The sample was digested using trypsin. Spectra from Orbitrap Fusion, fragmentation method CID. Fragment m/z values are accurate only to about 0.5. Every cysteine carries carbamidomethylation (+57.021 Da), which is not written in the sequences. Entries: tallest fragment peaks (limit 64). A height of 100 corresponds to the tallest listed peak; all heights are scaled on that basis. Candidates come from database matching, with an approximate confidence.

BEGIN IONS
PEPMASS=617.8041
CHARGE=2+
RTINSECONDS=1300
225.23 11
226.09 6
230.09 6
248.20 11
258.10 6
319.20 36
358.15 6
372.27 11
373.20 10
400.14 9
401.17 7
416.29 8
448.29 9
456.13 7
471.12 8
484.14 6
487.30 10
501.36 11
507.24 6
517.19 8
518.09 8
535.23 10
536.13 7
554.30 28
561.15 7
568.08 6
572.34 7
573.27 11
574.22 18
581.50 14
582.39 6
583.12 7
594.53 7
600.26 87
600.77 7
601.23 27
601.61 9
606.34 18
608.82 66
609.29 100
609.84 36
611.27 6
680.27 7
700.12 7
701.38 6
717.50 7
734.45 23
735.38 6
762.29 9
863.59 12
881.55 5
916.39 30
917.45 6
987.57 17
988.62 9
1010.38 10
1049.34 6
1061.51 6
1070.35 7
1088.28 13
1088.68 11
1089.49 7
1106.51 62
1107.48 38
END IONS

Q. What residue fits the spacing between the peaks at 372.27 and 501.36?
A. Subtraction gives 129.09, which matches the residue mass of glutamate (E) (129.04).

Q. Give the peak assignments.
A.
248.20 → y2
319.20 → y3
448.29 → y4
535.23 → y5
606.34 → y6
734.45 → y7
863.59 → y8
1106.51 → y10
372.27 → b3
501.36 → b4
916.39 → b8
987.57 → b9
1088.68 → b10
230.09 → y2-H2O
717.50 → y7-NH3
484.14 → b4-NH3
611.27 → b5-H2O
609.29 → parent-H2O 2+
735.38 → y7 M+1
917.45 → b8 M+1
988.62 → b9 M+1
1107.48 → y10 M+1

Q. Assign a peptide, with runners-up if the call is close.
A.
  KGWEQASEATK (high, 99%)